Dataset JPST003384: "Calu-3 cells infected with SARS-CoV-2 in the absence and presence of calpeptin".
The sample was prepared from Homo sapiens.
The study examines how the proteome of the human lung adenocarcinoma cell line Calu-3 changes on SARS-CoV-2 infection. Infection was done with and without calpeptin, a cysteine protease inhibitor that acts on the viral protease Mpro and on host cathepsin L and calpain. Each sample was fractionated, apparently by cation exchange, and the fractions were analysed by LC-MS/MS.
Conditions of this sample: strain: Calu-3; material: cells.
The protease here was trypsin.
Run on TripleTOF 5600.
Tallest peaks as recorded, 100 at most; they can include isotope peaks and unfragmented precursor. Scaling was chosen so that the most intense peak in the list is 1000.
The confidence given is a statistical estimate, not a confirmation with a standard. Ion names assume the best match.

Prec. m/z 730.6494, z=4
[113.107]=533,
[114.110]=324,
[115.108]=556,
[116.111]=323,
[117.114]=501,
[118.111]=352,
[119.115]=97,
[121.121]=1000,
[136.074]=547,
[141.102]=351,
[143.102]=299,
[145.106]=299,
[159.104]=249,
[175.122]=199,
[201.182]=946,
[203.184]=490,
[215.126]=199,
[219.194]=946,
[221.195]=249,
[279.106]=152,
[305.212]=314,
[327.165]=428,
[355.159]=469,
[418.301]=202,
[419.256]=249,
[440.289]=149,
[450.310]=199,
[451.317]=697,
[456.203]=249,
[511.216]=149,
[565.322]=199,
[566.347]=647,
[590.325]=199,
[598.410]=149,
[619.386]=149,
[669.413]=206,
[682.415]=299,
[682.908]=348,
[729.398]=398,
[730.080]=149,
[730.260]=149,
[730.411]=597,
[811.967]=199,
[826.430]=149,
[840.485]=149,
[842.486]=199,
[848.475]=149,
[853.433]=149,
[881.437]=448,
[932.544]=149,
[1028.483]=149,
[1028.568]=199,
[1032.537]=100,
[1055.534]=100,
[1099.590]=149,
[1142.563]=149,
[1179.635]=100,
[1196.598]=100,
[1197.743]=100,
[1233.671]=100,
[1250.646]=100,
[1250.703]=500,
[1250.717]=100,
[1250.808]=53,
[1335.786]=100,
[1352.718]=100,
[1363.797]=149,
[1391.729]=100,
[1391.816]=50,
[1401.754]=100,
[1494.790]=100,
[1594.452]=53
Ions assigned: tag reporter at 113.11, tag reporter at 114.11, tag reporter at 115.11, tag reporter at 116.11, tag reporter at 117.11, tag reporter at 118.11, tag reporter at 119.12, tag reporter at 121.12, imm Y at 136.07, tag ion at 305.21, int QTP at 327.17, int PAGE at 355.16, b1+ at 418.30, y1+ at 451.32, y2+ at 566.35, y8-NH3++ at 590.33, y12-H2O++ at 826.43, y4+ at 842.49, y6+ at 1028.57, y7+ at 1099.59, y17-H2O++ at 1142.56, y8-NH3+ at 1179.64, b8-NH3+ at 1233.67, b8+ at 1250.70, b9+ at 1363.80
Assignment: [iTRAQ8plex]-LVTREEFAIMQTPAGELYDK[iTRAQ8plex]
Assignment confidence: 0.90
Mods: an iTRAQ 8-plex tag on the N-terminus and an iTRAQ 8-plex tag on K20; Formula: C117[13C]14H211N31[15N]2O39S; Monoisotopic mass: 2918.5673 Da; Error: +0.4 ppm; Explained intensity: 45%; Bond coverage: 8 of 19; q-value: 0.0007; Protein match: Stalled ribosome sensor GCN1 (GCN1, Q92616); Position in protein: 757-776; Measured neutral mass: 2918.568 Da